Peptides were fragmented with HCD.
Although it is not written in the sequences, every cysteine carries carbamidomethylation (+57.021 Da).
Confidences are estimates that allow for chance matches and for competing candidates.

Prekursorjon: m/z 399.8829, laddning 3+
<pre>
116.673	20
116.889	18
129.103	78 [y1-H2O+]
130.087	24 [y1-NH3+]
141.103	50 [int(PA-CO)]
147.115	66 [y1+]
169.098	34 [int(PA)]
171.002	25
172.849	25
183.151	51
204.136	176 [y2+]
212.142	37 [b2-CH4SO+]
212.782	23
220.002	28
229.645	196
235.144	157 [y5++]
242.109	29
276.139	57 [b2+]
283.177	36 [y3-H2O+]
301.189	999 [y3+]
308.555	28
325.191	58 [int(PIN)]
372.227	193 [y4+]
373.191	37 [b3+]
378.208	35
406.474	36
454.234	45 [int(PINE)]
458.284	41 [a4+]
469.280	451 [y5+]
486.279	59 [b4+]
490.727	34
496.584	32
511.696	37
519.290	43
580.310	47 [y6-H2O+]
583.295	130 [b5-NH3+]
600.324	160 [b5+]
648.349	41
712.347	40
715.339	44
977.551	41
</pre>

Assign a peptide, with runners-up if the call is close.
1) KM[Oxidation]PINEPAPGK [firm]

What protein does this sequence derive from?
4-hydroxyphenylpyruvate dioxygenase (HPD, P32754), residues 237 to 247.